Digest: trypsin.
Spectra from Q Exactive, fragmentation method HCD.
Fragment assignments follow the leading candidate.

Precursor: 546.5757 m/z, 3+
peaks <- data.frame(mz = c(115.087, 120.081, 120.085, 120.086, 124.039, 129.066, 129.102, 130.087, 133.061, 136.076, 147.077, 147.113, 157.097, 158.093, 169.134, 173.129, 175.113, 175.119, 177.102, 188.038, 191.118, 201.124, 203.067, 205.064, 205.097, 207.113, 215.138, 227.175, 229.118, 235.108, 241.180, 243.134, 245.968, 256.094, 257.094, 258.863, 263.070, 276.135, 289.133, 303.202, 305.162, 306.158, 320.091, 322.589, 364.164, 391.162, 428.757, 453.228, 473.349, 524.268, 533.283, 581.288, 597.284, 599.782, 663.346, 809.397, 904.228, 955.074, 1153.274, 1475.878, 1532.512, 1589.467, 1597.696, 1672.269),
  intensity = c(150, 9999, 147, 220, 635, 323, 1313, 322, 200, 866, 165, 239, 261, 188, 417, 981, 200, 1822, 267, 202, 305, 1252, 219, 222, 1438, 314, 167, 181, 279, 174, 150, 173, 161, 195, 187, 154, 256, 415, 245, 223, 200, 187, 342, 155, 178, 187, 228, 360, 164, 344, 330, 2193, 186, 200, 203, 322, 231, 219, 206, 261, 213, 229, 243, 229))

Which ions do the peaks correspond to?
175.119 y1+ +R, 306.158 y2+ +M, 453.228 y3+ +F, 524.268 y4+ +A, 581.288 y5+ +G, 809.397 y7+ +DL, 205.097 b2+ +FG, 276.135 b3+ +A, 391.162 b4+ +D, 158.093 y1-NH3+, 289.133 y2-NH3+, 177.102 a2+, 129.066 internal GA, 201.124 internal DL-CO, 203.067 internal DS, 205.064 internal GM(ox), 207.113 internal SF-CO, 229.118 internal DL, 235.108 internal SF, 263.070 internal M(ox)D, 320.091 internal GM(ox)D, 120.081 Imm-F

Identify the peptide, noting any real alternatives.
#1 FGADSFGM(ox)DLGAFMR	99%

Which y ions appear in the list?
y1, y2, y3, y4, y5 and y7.

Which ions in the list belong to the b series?
b2, b3 and b4.